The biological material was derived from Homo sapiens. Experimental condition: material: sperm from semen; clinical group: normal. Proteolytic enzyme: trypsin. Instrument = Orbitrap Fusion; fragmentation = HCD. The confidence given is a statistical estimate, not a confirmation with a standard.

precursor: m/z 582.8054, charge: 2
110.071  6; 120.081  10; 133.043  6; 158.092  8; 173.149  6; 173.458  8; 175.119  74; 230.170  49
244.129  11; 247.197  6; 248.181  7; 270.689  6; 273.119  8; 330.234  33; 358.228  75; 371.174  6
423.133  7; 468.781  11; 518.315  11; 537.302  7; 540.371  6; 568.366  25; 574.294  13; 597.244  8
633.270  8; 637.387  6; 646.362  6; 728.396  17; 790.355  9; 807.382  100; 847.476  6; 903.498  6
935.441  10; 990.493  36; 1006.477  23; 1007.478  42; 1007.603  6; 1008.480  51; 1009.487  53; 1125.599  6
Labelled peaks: 175.119 y1 +R, 597.244 y4 +C[Carbamidomethyl]FD, 807.382 y6 +PI, 358.228 b1 +[TMT6plex]-Q, 568.366 b3 +PI, 728.396 b4 +C[Carbamidomethyl], 990.493 b6 +FD, 158.092 y1-NH3, 273.119 y2-NH3, 790.355 y6-NH3, 330.234 a1, 540.371 a3, 574.294 p-NH3 2+, 371.174 internal-PIC[Carbamidomethyl], 423.133 internal-C[Carbamidomethyl]FD, 633.270 internal-PIC[Carbamidomethyl]FD, 120.081 Imm-F, 133.043 Imm-C(cam), 230.170 intact tag
First choice: [TMT6plex]-QPIC[Carbamidomethyl]FDR
Assignment confidence: 95%
Modifications: a TMT 6/10/11-plex tag on the N-terminus and carbamidomethylation on C4
Molecular formula: C48[13C]4H82N13[15N]O14S
Share of listed intensity explained: 63%
Bonds covered: 4 of 6
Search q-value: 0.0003
Source protein: Centrosomal protein of 76 kDa (CEP76, Q8TAP6)
Residues: 86-92
Order taken from the database: P2-I3, F5-D6